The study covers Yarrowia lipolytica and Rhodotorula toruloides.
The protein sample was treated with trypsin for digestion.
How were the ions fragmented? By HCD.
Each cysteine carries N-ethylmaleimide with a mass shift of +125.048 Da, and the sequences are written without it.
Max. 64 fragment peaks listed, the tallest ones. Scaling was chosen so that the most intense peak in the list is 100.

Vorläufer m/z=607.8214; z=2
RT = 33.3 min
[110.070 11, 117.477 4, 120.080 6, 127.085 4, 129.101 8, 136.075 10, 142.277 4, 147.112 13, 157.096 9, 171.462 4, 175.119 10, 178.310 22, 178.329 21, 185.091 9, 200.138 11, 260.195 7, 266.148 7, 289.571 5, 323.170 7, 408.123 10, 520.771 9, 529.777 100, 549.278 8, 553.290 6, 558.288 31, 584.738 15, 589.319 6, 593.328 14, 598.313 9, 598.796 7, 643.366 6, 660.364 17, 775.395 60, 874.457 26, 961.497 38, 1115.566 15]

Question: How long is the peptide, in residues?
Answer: It contains 12 residues.

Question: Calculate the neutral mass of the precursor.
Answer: The value is 1213.628 Da, the product of (m/z − 1.00728) and 2.

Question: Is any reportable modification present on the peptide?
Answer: No reportable modification.

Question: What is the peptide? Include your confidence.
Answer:
- VGPSVDSQNALK, probability 0.99

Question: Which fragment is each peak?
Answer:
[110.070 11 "?", 117.477 4 "?", 120.080 6 "?", 127.085 4 "?", 129.101 8 "a2+", 136.075 10 "?", 142.277 4 "?", 147.112 13 "y1+", 157.096 9 "b2+", 171.462 4 "?", 175.119 10 "?", 178.310 22 "?", 178.329 21 "?", 185.091 9 "internal PS", 200.138 11 "?", 260.195 7 "y2+", 266.148 7 "?", 289.571 5 "?", 323.170 7 "b4-H2O+", 408.123 10 "?", 520.771 9 "y10-H2O++", 529.777 100 "y10++", 549.278 8 "y11-H2O++", 553.290 6 "?", 558.288 31 "y11++", 584.738 15 "?", 589.319 6 "?", 593.328 14 "?", 598.313 9 "?", 598.796 7 "?", 643.366 6 "?", 660.364 17 "y6+", 775.395 60 "y7+", 874.457 26 "y8+", 961.497 38 "y9+", 1115.566 15 "y11+"]

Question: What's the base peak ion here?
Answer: m/z 529.777 = y10++; the last 10 residues (PSVDSQNALK), charge 2+.

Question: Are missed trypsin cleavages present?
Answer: It has none.

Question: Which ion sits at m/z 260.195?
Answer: mz=260.195; ion=y2+; description=the last 2 residues (LK), charge 1+

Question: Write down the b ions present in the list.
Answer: b2.